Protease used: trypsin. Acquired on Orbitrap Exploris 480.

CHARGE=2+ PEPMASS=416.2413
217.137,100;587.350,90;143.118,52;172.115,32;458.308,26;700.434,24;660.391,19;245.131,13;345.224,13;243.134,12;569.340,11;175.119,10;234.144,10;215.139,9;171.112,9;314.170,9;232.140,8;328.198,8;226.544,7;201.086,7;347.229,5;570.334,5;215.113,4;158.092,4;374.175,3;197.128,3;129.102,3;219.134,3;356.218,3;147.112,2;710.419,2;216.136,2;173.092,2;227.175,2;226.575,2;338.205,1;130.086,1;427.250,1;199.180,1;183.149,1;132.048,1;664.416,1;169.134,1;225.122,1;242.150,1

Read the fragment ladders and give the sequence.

Precursor record: m/z 416.2413 | charge 2+ | neutral mass 830.468 Da.

y ladder, starting at 19.018 for water plus a proton, read from the C-terminus:
y1 175.119: +156.101 = R
y2 232.140: +57.021 = G
y3 345.224: +113.084 = L/I
y4 458.308: +113.084 = L/I
y5 587.350: +129.042 = E
y6 700.434: +113.084 = L/I
Difference between MH+ and the last y ion: 131.04 = M

Series: b; read from: N-terminus; start: a proton (1.007):
b2 245.131: +244.124 = tentatively F + P, or L/I + M, order unknown
b3 374.175: +129.044 = E

We match the spectrum to MIEILGR, calculated mass 830.468 Da. Telling L from I takes more than these masses.

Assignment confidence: almost certain
Peak assignments: 175.119 y1; 232.140 y2; 345.224 y3; 458.308 y4; 587.350 y5; 700.434 y6; 245.131 b2; 374.175 b3; 158.092 y1-NH3; 215.113 y2-NH3; 328.198 y3-NH3; 569.340 y5-H2O; 217.137 a2; 143.118 int. LG-CO; 171.112 int. LG; 199.180 int. IL-CO; 215.139 int. IE-CO; 225.122 int. IE-H2O; 227.175 int. IL; 243.134 int. IE; 338.205 int. IEI-H2O; 356.218 int. IEI